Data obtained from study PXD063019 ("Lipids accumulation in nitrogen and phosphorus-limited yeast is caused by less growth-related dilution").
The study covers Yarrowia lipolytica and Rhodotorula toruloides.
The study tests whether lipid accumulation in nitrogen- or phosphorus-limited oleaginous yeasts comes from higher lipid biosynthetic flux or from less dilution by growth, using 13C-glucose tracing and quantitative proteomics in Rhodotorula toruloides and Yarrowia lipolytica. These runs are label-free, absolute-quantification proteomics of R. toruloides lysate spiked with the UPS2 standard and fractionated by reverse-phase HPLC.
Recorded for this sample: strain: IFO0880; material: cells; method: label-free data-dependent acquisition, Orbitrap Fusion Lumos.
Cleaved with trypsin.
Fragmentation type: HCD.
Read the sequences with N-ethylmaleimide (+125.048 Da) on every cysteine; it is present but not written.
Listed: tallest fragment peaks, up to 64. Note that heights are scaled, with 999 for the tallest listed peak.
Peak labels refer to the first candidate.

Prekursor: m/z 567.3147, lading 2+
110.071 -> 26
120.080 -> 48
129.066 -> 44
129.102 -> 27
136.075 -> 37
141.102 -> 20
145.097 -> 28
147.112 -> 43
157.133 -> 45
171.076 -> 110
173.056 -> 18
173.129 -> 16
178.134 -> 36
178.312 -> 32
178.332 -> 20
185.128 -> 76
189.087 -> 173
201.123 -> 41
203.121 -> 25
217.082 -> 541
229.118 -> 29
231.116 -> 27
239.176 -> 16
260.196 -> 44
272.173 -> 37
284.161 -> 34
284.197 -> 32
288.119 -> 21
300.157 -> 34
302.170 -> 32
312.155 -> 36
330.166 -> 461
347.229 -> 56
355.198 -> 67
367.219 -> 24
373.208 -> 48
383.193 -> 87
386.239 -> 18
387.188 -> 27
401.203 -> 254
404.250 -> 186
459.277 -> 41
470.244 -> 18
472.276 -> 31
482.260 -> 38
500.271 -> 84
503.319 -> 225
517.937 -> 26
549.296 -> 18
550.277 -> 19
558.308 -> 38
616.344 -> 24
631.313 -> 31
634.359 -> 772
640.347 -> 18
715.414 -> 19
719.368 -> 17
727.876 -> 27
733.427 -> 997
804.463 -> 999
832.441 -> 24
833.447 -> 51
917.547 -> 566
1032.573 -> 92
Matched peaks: y1 = 147.112; y2 = 260.196; y3 = 347.229; y4 = 404.250; y5 = 503.319; y6 = 634.359; y7 = 733.427; y7(2+) = 367.219; y8 = 804.463; y9 = 917.547; y9(2+) = 459.277; y10 = 1032.573; b2 = 217.082; b3 = 330.166; b4 = 401.203; b5 = 500.271; b6 = 631.313; y1-H2O = 129.102; y4-H2O = 386.239; y6-H2O = 616.344; y7-H2O = 715.414; b3-H2O = 312.155; b4-H2O = 383.193; b5-H2O = 482.260; a2 = 189.087; a3 = 302.170; a4 = 373.208; a5 = 472.276; p-H2O(2+) = 558.308; internal LA-CO = 157.133; internal SL-CO = 173.129; internal LA = 185.128; internal SL = 201.123; internal VM-CO = 203.121; internal DL = 229.118; internal VM = 231.116; internal LAV = 284.197; internal DLA = 300.157
Peptide: TDLAVMVGSLK
Assignment confidence: secure
Calculated mass: 1132.6162 Da; Explained intensity: 88%; Bonds covered: 10 of 10; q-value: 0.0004; Precursor neutral mass: 1132.615 Da